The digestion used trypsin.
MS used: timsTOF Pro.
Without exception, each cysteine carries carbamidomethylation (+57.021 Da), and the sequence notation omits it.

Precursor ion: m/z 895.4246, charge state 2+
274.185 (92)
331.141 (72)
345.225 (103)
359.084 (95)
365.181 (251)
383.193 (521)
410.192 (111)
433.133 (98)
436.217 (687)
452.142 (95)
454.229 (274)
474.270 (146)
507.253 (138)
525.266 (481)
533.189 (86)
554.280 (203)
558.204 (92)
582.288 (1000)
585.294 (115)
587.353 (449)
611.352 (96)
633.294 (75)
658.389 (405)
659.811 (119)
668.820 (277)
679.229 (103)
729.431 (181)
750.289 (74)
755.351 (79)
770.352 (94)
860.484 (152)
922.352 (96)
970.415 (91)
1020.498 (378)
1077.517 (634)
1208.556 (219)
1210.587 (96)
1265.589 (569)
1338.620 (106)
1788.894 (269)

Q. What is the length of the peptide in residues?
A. 18 residues.

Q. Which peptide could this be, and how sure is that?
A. (pyro)-QAVTAAGMGCMAALEAVR
Chance of being right: 0.99
Not ruled out: nothing close

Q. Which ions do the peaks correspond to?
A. 274.19 is y2 | 345.23 is y3 | 474.27 is y4 | 587.35 is y5 | 658.39 is y6 | 729.43 is y7 | 1020.50 is y9 | 1077.52 is y10 | 1208.56 is y11 | 1265.59 is y12 | 633.29 is y12²⁺ | 668.82 is y13²⁺ | 383.19 is b4 | 454.23 is b5 | 525.27 is b6 | 582.29 is b7 | 770.35 is b9 | 659.81 is y13-H2O²⁺ | 365.18 is b4-H2O | 436.22 is b5-H2O | 507.25 is b6-H2O | 331.14 is internal AAGM

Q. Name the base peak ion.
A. m/z 582.288 is b7: the first 7 residues (QAVTAAG), charge 1+.

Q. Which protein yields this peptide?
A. Thioredoxin reductase (CCNA_02964, A0A0H3CAF0), residues 293 to 310.

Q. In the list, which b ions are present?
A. b4, b5, b6, b7 and b9.

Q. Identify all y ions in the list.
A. y2, y3, y4, y5, y6, y7, y9, y10, y11, y12 and y13.